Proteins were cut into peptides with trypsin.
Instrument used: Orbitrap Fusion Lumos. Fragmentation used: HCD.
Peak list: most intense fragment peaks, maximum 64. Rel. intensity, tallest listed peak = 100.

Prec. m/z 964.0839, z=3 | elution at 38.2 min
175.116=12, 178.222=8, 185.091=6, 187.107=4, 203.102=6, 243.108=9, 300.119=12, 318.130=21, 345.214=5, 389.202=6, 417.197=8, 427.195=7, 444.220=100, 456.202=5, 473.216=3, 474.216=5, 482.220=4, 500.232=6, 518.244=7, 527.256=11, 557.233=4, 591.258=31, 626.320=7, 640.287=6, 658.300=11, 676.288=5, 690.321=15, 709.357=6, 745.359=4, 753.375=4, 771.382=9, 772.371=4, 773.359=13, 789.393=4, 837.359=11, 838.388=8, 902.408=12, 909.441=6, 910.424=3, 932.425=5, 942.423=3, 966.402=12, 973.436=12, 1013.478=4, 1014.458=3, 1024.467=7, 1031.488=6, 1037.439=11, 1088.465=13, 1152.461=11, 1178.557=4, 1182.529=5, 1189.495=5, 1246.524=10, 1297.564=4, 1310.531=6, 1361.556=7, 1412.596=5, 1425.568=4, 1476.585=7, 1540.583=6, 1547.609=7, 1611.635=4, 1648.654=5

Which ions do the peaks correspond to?
444.220: y4, 591.258: y5, 318.130: b3, 690.321: y6, 1088.465: y10-CH4SO, 773.359: y7-CH4SO, 966.402: y8, 300.119: b3-H2O, 175.116: y1, 973.436: y9-CH4SO, 837.359: y7, 1152.461: y10, 527.256: y5-CH4SO, 1037.439: y9, 658.300: b7-H2O, 771.382: b8-H2O, 243.108: internal NQ, 417.197: b4, 1361.556: y13-CH4SO, 427.195: y4-NH3, 626.320: y6-CH4SO, 1476.585: y14-CH4SO, 518.244: b5, 1310.531: y12, 203.102: b2, 389.202: a4, 1031.488: b10, 500.232: b5-H2O, 1540.583: y14, 185.091: b2-H2O, 1013.478: b10-H2O, 1611.635: y15, 1178.557: b11, 1425.568: y13, 789.393: b8, 1014.458: b10-NH3

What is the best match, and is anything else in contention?
1. TTDVTGTINQFTADDGTDAEM(ox)VM(ox)PGDR | 0.99